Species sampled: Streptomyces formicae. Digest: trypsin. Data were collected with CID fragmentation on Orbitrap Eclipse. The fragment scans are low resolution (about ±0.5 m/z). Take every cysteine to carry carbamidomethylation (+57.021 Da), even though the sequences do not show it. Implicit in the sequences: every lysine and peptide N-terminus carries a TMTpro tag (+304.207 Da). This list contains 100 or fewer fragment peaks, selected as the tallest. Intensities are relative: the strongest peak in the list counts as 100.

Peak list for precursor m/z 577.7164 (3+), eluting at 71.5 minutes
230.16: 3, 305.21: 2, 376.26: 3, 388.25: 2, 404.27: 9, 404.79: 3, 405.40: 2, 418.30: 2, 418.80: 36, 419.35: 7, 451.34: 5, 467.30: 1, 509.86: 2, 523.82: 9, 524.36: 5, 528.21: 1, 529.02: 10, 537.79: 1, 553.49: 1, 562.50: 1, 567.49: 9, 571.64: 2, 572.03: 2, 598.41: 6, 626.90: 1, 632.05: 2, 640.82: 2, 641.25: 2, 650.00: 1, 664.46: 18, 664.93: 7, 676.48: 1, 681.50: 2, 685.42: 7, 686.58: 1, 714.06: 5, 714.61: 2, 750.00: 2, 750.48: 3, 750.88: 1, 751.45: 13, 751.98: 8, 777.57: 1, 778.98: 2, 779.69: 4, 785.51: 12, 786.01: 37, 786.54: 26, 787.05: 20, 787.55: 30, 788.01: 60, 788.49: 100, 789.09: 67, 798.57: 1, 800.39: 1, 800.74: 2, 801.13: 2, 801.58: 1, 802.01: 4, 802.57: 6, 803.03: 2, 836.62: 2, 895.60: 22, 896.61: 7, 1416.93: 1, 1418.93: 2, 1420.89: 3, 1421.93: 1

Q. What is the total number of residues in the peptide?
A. The peptide has 7 residues.

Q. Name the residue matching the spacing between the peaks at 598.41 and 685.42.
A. The peaks are 87.01 apart, matching serine (S) with residue mass 87.03.

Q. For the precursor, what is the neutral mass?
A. 1730.127 Da. Working: subtract the proton mass 1.00728 from the m/z, then multiply by 3.

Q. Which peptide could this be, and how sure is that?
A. VKPLSFK
Estimated confidence: near certain

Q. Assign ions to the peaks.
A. y1 451.34, y2 598.41, y3 685.42, y5 895.60, y6 2+ 664.46, b1 404.27, b2 2+ 418.80, b4 2+ 523.82, b5 2+ 567.49, b6 2+ 641.25, a1 376.26, y3 isotope 686.58, y5 isotope 896.61